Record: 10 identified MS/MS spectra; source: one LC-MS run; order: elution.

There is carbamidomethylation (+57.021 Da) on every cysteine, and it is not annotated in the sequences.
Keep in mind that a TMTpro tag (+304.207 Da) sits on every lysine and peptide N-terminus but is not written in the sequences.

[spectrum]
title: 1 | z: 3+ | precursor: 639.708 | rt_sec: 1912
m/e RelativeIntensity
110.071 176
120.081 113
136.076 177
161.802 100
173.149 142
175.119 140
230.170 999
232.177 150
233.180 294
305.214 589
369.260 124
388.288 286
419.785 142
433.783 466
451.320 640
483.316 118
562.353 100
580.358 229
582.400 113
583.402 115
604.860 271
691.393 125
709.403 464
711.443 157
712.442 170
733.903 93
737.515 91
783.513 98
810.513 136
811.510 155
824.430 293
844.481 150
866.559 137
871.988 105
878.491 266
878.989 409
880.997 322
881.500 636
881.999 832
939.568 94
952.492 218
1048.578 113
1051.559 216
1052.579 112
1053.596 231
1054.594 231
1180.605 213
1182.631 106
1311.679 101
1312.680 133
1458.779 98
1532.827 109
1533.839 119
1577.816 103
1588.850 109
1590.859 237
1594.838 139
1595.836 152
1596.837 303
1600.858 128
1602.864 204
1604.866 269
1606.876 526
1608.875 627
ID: KEVQDEEK
Conf.: almost certain, 99%
Competing matches: -
Mods: only the fixed ones | Chemical formula: C65[13C]21H144N14[15N]6O27 | From protein: NAD(P)H dehydrogenase [quinone] 1 (NQO1, P15559) | Position in protein: 241-248 | Species: Homo sapiens | Residues the ladder does not order: none
Ions assigned: 451.320 is y1 +K, 580.358 is y2 +E, 709.403 is y3 +E, 824.430 is y4 +D, 952.492 is y5 +Q, 1051.559 is y6 +V, 1180.605 is y7 +E, 737.515 is b1 +K, 369.260 is b1++, 866.559 is b2 +E, 433.783 is b2++, 483.316 is b3++ +V, 604.860 is b5++ +QD, 733.903 is b7++ +EE, 562.353 is y2-H2O, 691.393 is y3-H2O, 305.214 is cleaved tag

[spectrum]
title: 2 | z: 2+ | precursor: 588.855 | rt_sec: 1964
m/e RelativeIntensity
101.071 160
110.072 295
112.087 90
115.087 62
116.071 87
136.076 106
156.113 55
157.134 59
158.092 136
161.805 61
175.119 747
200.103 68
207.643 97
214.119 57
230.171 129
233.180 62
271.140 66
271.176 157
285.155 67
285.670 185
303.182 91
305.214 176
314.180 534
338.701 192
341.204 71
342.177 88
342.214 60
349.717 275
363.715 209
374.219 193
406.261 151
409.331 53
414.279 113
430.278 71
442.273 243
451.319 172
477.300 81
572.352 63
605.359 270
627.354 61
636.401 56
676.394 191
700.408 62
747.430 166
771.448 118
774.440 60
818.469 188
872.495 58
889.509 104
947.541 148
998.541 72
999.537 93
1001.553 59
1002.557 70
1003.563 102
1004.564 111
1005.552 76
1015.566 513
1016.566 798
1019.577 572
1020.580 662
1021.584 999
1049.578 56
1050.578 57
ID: TAQAAAALR
Conf.: almost certain, 99%
Competing matches: -
Mods: only the fixed ones | Chemical formula: C44[13C]7H90N14[15N]2O15 | From protein: Galactokinase (GALK1, P51570) | Position in protein: 288-296 | Species: Homo sapiens | Residues the ladder does not order: none
Ions assigned: 175.119 is y1 +R, 430.278 is y4 +AAL, 572.352 is y6 +AA, 700.408 is y7 +Q, 771.448 is y8 +A, 406.261 is b1 +T, 477.300 is b2 +A, 605.359 is b3 +Q, 676.394 is b4 +A, 747.430 is b5 +A, 818.469 is b6 +A, 889.509 is b7 +A, 158.092 is y1-NH3, 271.176 is y2-NH3, 342.214 is y3-NH3, 214.119 is int. AAA, 271.140 is int. AQA, 285.155 is int. AAAA, 342.177 is int. AQAA, 101.071 is imm(Q), 112.087 is imm(R-NH3), 305.214 is cleaved tag

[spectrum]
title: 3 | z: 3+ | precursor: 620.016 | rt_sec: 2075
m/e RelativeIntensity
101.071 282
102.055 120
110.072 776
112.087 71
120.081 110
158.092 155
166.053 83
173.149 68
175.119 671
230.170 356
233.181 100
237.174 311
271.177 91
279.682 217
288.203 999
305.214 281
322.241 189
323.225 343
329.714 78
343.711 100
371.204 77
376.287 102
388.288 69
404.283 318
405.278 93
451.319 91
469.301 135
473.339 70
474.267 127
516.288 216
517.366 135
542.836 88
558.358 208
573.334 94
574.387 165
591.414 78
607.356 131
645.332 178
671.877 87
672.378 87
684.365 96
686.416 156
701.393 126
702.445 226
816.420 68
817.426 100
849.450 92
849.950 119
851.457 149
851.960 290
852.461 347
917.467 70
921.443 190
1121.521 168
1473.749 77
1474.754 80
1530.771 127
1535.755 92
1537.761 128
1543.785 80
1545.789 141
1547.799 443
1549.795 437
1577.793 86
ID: KAEFEEQNVR
Conf.: almost certain, 99%
Competing matches: -
Mods: only the fixed ones | Chemical formula: C69[13C]14H134N18[15N]4O25 | From protein: CGG triplet repeat-binding protein 1 (CGGBP1, Q9UFW8) | Position in protein: 71-80 | Species: Homo sapiens | Residues the ladder does not order: A2-E3, Q7-V9
Ions assigned: 175.119 is y1 +R, 516.288 is y4 +QNV, 645.332 is y5 +E, 921.443 is y7 +FE, 1121.521 is y9 +AE, 469.301 is b3++ +KAE, 542.836 is b4++ +F, 607.356 is b5++ +E, 671.877 is b6++ +E, 158.092 is y1-NH3, 371.204 is y3-NH3, 101.071 is imm(Q), 102.055 is imm(E), 112.087 is imm(R-NH3), 120.081 is imm(F), 305.214 is cleaved tag, 672.378 is b6++ isotope

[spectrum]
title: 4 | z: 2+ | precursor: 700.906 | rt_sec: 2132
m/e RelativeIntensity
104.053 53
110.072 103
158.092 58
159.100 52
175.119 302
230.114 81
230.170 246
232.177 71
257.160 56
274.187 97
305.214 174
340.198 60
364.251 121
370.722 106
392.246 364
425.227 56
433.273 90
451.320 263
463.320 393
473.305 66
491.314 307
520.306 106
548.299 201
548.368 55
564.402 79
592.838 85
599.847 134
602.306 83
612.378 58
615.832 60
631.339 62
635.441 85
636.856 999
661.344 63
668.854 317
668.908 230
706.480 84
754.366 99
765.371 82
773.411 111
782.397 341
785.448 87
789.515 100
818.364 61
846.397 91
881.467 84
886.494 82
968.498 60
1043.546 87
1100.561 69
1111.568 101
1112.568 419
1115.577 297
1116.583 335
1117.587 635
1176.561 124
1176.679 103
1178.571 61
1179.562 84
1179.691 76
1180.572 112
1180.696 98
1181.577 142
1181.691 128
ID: QDM[Oxidation]AALK
Conf.: highly likely, 90%
Competing matches: -
Mods: oxidation on M3 | Chemical formula: C48[13C]14H107N11[15N]4O18S | From protein: Probable cysteine--tRNA ligase, mitochondrial (CARS2, Q9HA77) | Position in protein: 149-155 | Species: Homo sapiens | Residues the ladder does not order: none
Ions assigned: 451.320 is y1 +K, 564.402 is y2 +L, 635.441 is y3 +A, 706.480 is y4 +A, 433.273 is b1 +Q, 548.299 is b2 +D, 789.515 is y5-CH4SO, 631.339 is b3-CH4SO, 773.411 is b5-CH4SO, 886.494 is b6-CH4SO, 520.306 is a2, 668.908 is precursor-CH4SO++, 104.053 is imm(M), 305.214 is cleaved tag

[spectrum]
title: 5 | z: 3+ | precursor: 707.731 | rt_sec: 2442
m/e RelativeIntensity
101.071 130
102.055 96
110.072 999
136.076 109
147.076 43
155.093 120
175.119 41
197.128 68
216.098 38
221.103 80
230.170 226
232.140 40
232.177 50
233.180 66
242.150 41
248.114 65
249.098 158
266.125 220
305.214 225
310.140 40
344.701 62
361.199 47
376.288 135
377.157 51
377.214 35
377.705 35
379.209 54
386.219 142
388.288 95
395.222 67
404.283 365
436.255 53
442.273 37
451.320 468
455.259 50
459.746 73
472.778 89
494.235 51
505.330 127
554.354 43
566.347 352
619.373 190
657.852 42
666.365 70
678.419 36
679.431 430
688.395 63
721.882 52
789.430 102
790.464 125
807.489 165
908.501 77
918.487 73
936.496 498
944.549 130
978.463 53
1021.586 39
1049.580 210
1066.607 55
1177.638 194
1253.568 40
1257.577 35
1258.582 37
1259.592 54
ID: VTNSTELQHQLDK
Conf.: almost certain, 99%
Competing matches: -
Mods: only the fixed ones | Chemical formula: C79[13C]14H155N21[15N]4O30 | From protein: Early endosome antigen 1 (EEA1, Q15075) | Position in protein: 473-485 | Species: Homo sapiens | Residues the ladder does not order: S4-E6
Ions assigned: 451.320 is y1 +K, 566.347 is y2 +D, 679.431 is y3 +L, 807.489 is y4 +Q, 944.549 is y5 +H, 472.778 is y5++, 404.283 is b1 +V, 505.330 is b2 +T, 619.373 is b3 +N, 936.496 is b6 +STE, 1049.580 is b7 +L, 1177.638 is b8 +Q, 657.852 is b9++ +H, 721.882 is b10++ +Q, 790.464 is y4-NH3, 688.395 is b4-H2O, 918.487 is b6-H2O, 376.288 is a1, 908.501 is a6, 1021.586 is a7, 216.098 is int. TN, 242.150 is int. LQ, 266.125 is int. QH, 379.209 is int. LQH, 494.235 is int. HQLD, 101.071 is imm(Q), 102.055 is imm(E), 110.072 is imm(H), 305.214 is cleaved tag

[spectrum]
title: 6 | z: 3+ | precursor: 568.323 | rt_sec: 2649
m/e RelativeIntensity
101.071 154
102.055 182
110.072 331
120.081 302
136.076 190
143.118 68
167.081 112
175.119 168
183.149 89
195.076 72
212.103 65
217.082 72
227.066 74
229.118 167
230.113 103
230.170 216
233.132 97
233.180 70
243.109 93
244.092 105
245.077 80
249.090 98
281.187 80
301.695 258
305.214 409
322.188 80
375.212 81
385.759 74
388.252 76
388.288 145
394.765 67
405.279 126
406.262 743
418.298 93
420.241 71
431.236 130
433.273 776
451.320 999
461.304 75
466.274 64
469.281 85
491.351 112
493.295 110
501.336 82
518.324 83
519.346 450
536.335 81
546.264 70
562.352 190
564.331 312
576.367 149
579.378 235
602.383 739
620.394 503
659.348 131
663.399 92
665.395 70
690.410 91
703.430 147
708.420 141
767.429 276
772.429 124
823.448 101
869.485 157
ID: TITM[Oxidation]LDEQK
Conf.: almost certain, 99%
Competing matches: -
Mods: oxidation on M4 | Chemical formula: C61[13C]14H129N13[15N]4O24S | From protein: Synaptosomal-associated protein 23 (SNAP23, O00161) | Position in protein: 41-49 | Species: Homo sapiens | Residues the ladder does not order: none
Ions assigned: 451.320 is y1 +K, 579.378 is y2 +Q, 708.420 is y3 +E, 823.448 is y4 +D, 406.262 is b1 +T, 519.346 is b2 +I, 620.394 is b3 +T, 767.429 is b4 +M[Oxidation], 562.352 is y2-NH3, 690.410 is y3-H2O, 501.336 is b2-H2O, 602.383 is b3-H2O, 703.430 is b4-CH4SO, 491.351 is a2, 101.071 is imm(Q), 102.055 is imm(E), 305.214 is cleaved tag

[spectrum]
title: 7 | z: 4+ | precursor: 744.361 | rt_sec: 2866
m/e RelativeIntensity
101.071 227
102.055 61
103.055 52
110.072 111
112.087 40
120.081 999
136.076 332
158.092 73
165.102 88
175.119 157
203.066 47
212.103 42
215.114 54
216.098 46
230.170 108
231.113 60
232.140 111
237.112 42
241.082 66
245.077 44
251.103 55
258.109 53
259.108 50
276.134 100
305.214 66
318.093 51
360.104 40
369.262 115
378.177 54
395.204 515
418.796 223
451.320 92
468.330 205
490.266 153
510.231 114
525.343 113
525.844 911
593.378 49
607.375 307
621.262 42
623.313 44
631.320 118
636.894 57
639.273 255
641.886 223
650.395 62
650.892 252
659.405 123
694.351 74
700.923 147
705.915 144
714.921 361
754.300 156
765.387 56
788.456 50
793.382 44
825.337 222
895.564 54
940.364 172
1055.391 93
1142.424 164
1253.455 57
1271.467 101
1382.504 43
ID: KVVDYSQFQESDDADEDYGR
Conf.: almost certain, 99%
Competing matches: -
Mods: only the fixed ones | Chemical formula: C116[13C]14H194N28[15N]4O47 | From protein: Nuclear ubiquitous casein and cyclin-dependent kinase substrate 1 (NUCKS1, Q9H1E3) | Position in protein: 9-28 | Species: Homo sapiens | Residues the ladder does not order: none
Ions assigned: 175.119 is y1 +R, 232.140 is y2 +G, 395.204 is y3 +Y, 510.231 is y4 +D, 639.273 is y5 +E, 754.300 is y6 +D, 825.337 is y7 +A, 940.364 is y8 +D, 1055.391 is y9 +D, 1142.424 is y10 +S, 1271.467 is y11 +E, 369.262 is b1++ +K, 418.796 is b2++ +V, 468.330 is b3++ +V, 525.844 is b4++ +D, 607.375 is b5++ +Y, 650.892 is b6++ +S, 714.921 is b7++ +Q, 788.456 is b8++ +F, 158.092 is y1-NH3, 215.114 is y2-NH3, 378.177 is y3-NH3, 621.262 is y5-H2O, 1253.455 is y11-H2O, 1382.504 is y12-NH3, 641.886 is b6-H2O++, 705.915 is b7-H2O++, 203.066 is int. SD, 216.098 is int. SQ, 245.077 is int. DE, 251.103 is int. YS, 258.109 is int. QE, 276.134 is int. QF, 318.093 is int. SDD, 360.104 is int. DED, 101.071 is imm(Q), 102.055 is imm(E), 112.087 is imm(R-NH3), 120.081 is imm(F), 136.076 is imm(Y), 305.214 is cleaved tag

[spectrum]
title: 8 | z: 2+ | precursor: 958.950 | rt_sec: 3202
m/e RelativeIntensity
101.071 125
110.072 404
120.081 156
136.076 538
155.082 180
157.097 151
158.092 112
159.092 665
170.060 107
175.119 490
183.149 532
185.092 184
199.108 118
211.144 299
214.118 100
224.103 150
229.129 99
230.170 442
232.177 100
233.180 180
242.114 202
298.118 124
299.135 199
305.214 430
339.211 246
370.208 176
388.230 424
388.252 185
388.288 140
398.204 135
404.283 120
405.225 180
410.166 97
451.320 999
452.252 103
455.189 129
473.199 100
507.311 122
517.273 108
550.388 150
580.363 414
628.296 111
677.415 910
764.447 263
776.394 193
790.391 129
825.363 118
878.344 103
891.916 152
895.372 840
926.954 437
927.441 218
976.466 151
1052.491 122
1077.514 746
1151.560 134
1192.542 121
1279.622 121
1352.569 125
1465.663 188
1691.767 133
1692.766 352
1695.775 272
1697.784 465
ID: M[Oxidation]LCDTWCIEAAAR
Conf.: almost certain, 99%
Competing matches: -
Mods: oxidation on M1 | Chemical formula: C74[13C]7H130N20[15N]2O25S3 | From protein: Very long-chain specific acyl-CoA dehydrogenase, mitochondrial (ACADVL, P49748) | Position in protein: 601-613 | Species: Homo sapiens | Residues the ladder does not order: C7-I8
Ions assigned: 175.119 is y1 +R, 388.230 is y4 +AAA, 517.273 is y5 +E, 790.391 is y7 +CI, 976.466 is y8 +W, 1077.514 is y9 +T, 1192.542 is y10 +D, 1352.569 is y11 +C, 1465.663 is y12 +L, 452.252 is b1 +M[Oxidation], 158.092 is y1-NH3, 229.129 is y2-NH3, 776.394 is b4-CH4SO, 926.954 is precursor-CH4SO++, 214.118 is int. AAA, 159.092 is imm(W), 305.214 is cleaved tag

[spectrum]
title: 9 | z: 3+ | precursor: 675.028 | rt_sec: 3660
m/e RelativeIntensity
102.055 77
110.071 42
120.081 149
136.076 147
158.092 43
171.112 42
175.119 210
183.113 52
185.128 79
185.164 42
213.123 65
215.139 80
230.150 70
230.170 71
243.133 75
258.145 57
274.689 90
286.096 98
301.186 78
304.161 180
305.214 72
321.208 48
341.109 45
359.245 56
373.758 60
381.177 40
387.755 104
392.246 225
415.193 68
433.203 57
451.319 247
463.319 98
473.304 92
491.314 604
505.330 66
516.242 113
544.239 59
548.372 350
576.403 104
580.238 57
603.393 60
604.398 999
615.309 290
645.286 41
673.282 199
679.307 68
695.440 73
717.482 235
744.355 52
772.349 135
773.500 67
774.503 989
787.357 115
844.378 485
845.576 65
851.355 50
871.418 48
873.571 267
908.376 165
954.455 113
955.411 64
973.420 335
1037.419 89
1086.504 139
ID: SVIIGVIEGGDVM[Oxidation]EER
Conf.: almost certain, 99%
Competing matches: -
Mods: oxidation on M13 | Chemical formula: C80[13C]7H148N20[15N]2O30S | From protein: Queuine tRNA-ribosyltransferase accessory subunit 2 (QTRT2, Q9H974) | Position in protein: 187-202 | Species: Homo sapiens | Residues the ladder does not order: G10-D11
Ions assigned: 175.119 is y1 +R, 304.161 is y2 +E, 433.203 is y3 +E, 580.238 is y4 +M[Oxidation], 679.307 is y5 +V, 851.355 is y7 +GD, 908.376 is y8 +G, 1037.419 is y9 +E, 392.246 is b1 +S, 491.314 is b2 +V, 604.398 is b3 +I, 717.482 is b4 +I, 774.503 is b5 +G, 873.571 is b6 +V, 158.092 is y1-NH3, 415.193 is y3-H2O, 516.242 is y4-CH4SO, 615.309 is y5-CH4SO, 787.357 is y7-CH4SO, 844.378 is y8-CH4SO, 973.420 is y9-CH4SO, 1086.504 is y10-CH4SO, 645.286 is y12-NH3++, 473.304 is b2-H2O, 463.319 is a2, 576.403 is a3, 845.576 is a6, 171.112 is int. IG, 215.139 is int. IE-CO, 243.133 is int. IE, 102.055 is imm(E), 305.214 is cleaved tag

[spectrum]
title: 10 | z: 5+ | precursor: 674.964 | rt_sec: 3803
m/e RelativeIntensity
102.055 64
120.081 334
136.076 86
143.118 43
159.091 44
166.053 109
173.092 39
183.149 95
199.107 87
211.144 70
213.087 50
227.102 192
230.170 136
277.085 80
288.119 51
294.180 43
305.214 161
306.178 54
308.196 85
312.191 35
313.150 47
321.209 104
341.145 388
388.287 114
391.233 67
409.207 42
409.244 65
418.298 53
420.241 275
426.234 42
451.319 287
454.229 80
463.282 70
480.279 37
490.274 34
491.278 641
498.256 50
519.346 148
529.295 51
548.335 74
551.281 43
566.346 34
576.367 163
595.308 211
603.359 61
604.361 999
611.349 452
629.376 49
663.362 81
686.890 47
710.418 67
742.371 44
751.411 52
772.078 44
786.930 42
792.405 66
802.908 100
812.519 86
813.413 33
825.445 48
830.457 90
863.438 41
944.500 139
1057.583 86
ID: DAIPENLPPLTADFAEDKDVCK
Conf.: almost certain, 99%
Competing matches: -
Mods: only the fixed ones | Chemical formula: C131[13C]21H243N29[15N]6O47S | From protein: Albumin (ALB, P02769) | Position in protein: 319-340 | Species: Bos taurus | Residues the ladder does not order: P4-E5, P8-F14
Ions assigned: 451.319 is y1 +K, 611.349 is y2 +C, 306.178 is y2++, 710.418 is y3 +V, 825.445 is y4 +D, 629.376 is y5++ +K, 686.890 is y6++ +D, 751.411 is y7++ +E, 786.930 is y8++ +A, 772.078 is y15+++, 420.241 is b1 +D, 491.278 is b2 +A, 604.361 is b3 +I, 830.457 is b5 +PE, 944.500 is b6 +N, 1057.583 is b7 +L, 463.282 is a2, 576.367 is a3, 173.092 is int. TA, 183.149 is int. IP-CO, 199.107 is int. PE-CO, 211.144 is int. IP, 227.102 is int. PE, 288.119 is int. TAD, 294.180 is int. PLT-H2O, 308.196 is int. LPP, 312.191 is int. PLT, 341.145 is int. PEN, 409.244 is int. PPLT, 454.229 is int. IPEN, 480.279 is int. PPLTA, 498.256 is int. PLTAD, 548.335 is int. DK, 551.281 is int. PENLP, 595.308 is int. PPLTAD, 663.362 is int. DKD, 792.405 is int. EDKD, 102.055 is imm(E), 120.081 is imm(F), 305.214 is cleaved tag

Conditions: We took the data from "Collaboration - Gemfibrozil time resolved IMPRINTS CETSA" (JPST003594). Species of origin: Homo sapiens. Cleaved with trypsin. Instrument and fragmentation method: Q Exactive, HCD.